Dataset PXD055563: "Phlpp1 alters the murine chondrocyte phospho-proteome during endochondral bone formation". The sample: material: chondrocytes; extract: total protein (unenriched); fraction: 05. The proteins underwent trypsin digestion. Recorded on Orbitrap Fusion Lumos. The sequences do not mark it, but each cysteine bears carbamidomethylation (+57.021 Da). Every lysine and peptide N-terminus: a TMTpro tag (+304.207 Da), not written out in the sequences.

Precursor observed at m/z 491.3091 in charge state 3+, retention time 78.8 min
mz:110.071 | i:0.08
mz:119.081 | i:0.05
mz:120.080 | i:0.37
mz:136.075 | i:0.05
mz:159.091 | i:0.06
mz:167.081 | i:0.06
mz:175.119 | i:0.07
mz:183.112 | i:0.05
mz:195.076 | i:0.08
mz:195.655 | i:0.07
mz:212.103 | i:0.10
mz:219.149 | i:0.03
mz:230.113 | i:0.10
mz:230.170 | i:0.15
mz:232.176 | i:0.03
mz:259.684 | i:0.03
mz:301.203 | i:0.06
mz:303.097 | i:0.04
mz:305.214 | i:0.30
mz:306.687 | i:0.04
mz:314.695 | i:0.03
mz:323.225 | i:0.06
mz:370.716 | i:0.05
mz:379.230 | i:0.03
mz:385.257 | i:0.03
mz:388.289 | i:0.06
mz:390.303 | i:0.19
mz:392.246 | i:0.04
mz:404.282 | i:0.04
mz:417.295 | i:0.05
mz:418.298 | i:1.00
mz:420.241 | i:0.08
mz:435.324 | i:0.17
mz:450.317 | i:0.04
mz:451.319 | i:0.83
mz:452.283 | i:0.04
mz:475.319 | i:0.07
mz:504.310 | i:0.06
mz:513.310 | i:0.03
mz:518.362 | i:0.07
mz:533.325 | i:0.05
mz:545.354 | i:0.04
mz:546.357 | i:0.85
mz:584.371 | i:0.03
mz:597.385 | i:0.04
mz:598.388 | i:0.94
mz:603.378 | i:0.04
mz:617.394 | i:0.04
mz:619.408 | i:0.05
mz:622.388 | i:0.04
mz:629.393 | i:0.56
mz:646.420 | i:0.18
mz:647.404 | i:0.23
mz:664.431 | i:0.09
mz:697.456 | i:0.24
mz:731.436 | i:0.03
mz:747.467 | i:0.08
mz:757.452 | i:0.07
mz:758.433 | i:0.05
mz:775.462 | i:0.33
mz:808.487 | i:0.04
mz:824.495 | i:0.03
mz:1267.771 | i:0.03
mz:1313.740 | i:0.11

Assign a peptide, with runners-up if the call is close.
LQTQVFK - 99%

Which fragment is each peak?
120.080 [immonium F] | 212.103 [internal QT-18] | 230.113 [internal QT] | 305.214 [tag ion] | 390.303 [a1] | 418.298 [b1] | 451.319 [y1] | 518.362 [a2] | 546.357 [b2] | 598.388 [y2] | 619.408 [a3] | 629.393 [b3-18] | 647.404 [b3] | 697.456 [y3] | 747.467 [a4] | 757.452 [b4-18] | 758.433 [b4-17] | 775.462 [b4] | 808.487 [y4-17]

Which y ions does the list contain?
y1, y2 and y3.

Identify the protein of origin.
Small ribosomal subunit protein uS4 (Rps9, Q6ZWN5), residues 110 to 116.

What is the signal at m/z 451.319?
mz=451.319; ion=y1; description=the last residue (K), charge 1+